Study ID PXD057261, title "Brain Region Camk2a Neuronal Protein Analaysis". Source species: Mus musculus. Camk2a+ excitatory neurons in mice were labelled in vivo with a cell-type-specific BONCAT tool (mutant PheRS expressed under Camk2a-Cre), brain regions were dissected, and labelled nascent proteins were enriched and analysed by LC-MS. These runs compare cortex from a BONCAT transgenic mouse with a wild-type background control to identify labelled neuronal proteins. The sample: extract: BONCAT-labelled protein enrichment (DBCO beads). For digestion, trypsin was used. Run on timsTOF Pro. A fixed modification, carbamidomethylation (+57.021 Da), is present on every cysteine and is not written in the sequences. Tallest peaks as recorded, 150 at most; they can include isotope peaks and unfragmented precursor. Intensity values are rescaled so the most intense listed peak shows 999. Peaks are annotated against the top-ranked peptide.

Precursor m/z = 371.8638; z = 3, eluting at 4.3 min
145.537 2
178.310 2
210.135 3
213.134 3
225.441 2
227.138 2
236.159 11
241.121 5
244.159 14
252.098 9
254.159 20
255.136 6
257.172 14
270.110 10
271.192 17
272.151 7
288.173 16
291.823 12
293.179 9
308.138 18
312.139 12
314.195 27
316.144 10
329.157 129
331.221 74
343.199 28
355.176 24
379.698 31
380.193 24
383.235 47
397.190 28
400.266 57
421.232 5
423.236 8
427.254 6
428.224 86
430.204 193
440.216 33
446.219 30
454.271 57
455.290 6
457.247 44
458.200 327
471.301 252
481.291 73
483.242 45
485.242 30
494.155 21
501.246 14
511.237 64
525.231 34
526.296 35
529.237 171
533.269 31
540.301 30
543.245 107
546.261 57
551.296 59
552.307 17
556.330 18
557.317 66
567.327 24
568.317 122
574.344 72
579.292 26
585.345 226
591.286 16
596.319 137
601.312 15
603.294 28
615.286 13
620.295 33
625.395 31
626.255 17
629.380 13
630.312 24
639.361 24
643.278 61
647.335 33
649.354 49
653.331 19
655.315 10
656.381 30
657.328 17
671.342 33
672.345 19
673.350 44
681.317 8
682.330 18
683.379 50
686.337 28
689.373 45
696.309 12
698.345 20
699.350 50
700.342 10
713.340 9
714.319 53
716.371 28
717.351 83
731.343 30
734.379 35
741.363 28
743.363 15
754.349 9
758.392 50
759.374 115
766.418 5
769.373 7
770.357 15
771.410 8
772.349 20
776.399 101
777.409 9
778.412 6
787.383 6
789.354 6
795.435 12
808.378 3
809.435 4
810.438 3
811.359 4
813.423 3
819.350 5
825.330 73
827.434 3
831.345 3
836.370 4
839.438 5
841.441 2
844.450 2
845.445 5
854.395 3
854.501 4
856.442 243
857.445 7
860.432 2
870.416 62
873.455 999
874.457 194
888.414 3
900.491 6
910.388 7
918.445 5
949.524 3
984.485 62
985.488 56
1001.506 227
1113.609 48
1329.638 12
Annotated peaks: y2-NH3 at 227.138; y4^2+ at 236.159; y5^2+ at 293.179; b3 at 329.157; y3-NH3 at 383.235; y3 at 400.266; a4 at 430.204; y4-NH3 at 454.271; b4 at 458.200; y4 at 471.301; b5 at 529.237; y5-NH3 at 568.317; y5 at 585.345; a6 at 615.286; b6-NH3 at 626.255; y6-NH3 at 639.361; b6 at 643.278; y6 at 656.381; b7-H2O at 696.309; b7 at 714.319; b8 at 870.416
Top candidate: GRDEANARPK
Confidence: 0.99
Modifications: none | Formula: C44H76N18O16 | Error: +0.8 ppm | Matched intensity: 28% | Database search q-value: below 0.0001 | Protein: G-protein coupled receptor-associated sorting protein 2 (Gprasp2, Q8BUY8) | Protein's organism: Mus musculus | Measured neutral mass: 1112.570 Da | Order taken from the database: G1-D3, P9-K10